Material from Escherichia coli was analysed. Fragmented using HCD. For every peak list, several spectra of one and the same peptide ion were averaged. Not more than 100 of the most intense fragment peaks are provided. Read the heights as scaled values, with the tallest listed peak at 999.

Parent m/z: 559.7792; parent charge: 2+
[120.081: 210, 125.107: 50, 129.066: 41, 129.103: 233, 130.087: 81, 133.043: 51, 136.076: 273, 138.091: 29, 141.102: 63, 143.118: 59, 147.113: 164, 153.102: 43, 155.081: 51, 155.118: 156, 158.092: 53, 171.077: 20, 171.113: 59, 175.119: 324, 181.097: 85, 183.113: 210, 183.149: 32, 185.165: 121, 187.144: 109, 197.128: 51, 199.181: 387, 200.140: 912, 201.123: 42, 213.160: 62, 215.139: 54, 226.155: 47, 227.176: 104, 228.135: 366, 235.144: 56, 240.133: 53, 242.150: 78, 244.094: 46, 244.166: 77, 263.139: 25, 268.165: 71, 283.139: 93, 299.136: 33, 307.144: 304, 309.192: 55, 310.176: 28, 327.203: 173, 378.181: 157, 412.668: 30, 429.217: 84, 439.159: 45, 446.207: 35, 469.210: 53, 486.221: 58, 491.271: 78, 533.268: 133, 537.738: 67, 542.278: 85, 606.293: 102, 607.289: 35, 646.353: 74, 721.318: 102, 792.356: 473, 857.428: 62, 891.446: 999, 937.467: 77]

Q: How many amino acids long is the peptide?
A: Peptide length = 10 residues.

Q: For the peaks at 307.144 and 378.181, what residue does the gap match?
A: The residue mass of alanine (A) is 71.037, which matches the gap of 71.037.

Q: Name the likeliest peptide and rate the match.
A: {"NLVADDLAC[Carbamidomethyl]K": "almost certain, 99%"}

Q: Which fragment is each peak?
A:
147.113 y1
307.144 y2
378.181 y3
606.293 y5
721.318 y6
792.356 y7
228.135 b2
327.203 b3
129.103 y1-18
130.087 y1-17
309.192 b3-18
310.176 b3-17
200.140 a2
143.118 internal VA-28
171.113 internal VA
185.165 internal LV-28
213.160 internal LV
133.043 immonium C(cam)
607.289 y5 iso1

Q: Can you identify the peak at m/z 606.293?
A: The annotation at m/z 606.293 is y5, which stands for the last 5 residues (DLACK), charge 1+.

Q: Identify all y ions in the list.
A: y1, y2, y3, y5, y6 and y7.

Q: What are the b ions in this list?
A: b2 and b3.